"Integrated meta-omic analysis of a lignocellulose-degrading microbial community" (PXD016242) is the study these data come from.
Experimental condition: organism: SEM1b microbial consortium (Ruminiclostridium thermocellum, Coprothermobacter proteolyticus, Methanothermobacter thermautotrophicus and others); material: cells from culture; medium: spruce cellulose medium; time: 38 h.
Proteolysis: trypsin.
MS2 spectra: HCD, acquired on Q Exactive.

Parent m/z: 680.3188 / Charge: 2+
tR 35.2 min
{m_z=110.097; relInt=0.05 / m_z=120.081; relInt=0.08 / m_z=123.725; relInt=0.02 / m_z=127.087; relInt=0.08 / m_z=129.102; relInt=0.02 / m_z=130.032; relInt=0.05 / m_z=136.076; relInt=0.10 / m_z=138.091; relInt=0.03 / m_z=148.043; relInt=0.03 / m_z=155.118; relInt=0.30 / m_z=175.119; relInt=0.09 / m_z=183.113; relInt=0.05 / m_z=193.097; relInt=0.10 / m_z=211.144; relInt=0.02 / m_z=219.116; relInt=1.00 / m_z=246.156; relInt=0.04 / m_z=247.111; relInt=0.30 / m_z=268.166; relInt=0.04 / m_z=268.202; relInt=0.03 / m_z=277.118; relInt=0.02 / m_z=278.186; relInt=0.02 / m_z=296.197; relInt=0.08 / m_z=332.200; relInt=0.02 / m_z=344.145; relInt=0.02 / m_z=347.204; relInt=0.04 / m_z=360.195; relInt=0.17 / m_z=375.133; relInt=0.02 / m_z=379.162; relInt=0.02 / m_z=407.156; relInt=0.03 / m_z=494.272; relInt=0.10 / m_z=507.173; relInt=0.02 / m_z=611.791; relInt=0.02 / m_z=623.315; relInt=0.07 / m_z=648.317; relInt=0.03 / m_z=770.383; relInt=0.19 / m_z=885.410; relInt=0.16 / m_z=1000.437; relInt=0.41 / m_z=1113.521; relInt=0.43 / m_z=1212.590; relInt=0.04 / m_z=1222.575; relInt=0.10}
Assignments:
175.12	y1
246.16	y2
347.20	y3
494.27	y4
623.32	y5
770.38	y6
885.41	y7
1000.44	y8
1113.52	y9
1212.59	y10
247.11	b2
360.20	b3
183.11	b2-CH4SO
296.20	b3-CH4SO
219.12	a2
332.20	a3
648.32	precursor-CH4SO++
277.12	internal FE
344.15	internal IDD
507.17	internal DDFE
120.08	imm F
Candidates, best first:
  M(ox)VIDDFEFTAR (confident, 99%)
Modified residues: oxidation on M1
Molecular formula: C60H90N14O20S
Calculated mass: 1358.6177 Da
Precursor mass error: +4.0 ppm
Bonds covered: 10 of 10
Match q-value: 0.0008
From protein: ABC transporter related protein (Cthe_1862, A3DGK4)
Location: 325-335
Protein's organism: Acetivibrio thermocellus
Termini: one end was not made by the enzyme
Order taken from the database: none